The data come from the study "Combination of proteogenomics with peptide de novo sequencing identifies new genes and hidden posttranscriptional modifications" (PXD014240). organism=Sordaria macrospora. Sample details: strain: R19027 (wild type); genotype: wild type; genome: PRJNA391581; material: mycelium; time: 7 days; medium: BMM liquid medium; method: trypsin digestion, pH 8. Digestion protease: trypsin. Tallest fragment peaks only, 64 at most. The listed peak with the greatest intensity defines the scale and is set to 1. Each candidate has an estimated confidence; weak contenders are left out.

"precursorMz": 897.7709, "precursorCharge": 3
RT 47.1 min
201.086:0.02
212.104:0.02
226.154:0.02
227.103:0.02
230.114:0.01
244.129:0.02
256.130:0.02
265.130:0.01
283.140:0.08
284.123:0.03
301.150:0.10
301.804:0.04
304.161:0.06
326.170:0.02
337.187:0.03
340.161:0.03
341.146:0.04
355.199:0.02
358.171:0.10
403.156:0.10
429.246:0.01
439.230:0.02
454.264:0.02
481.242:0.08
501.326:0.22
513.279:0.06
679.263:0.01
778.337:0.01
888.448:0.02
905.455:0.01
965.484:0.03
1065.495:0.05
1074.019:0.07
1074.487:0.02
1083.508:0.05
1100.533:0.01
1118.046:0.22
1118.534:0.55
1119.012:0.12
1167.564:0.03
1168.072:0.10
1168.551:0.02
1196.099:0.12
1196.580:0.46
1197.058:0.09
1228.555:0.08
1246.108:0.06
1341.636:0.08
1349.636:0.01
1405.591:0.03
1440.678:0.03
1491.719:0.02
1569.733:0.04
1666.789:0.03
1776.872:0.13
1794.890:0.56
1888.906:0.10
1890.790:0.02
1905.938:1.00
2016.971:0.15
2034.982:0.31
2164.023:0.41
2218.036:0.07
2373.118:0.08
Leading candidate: NSVGVAEEPNTGGIYSVENSADGIRR (prob. 0.90)
Modifications: none; Molecular formula: C111H179N35O43; Share of listed intensity explained: 48%; Bonds covered: 7 of 25; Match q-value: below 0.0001; Protein's organism: Sordaria macrospora; Neutral mass: 2690.291 Da; Order taken from the database: N1-V3, P9-D22, G23-R26
Peak identities: y18 1905.938, y20 2164.023, y19 2034.982, y21++ 1118.046, y4 501.326, y19-H2O 2016.971, b3 301.150, b4 358.171, y18-NH3 1888.906, b3-H2O 283.140, y23-H2O 2373.118, y21-NH3 2218.036, b4-NH3 341.146, b4-H2O 340.161, y22++ 1167.564, b3-NH3 284.123, b5-H2O 439.230, AE internal 201.086, PN internal 212.104, SVG internal 244.129, EP internal 227.103, y12-NH3 1349.636
Probably mixed in: KPEVLYSTVVEMDER (2+), giving b2 226.154, y2 304.161, b3 355.199, b4 454.264, y6 778.337, y10 1228.555, y11 1341.636, y14 1666.789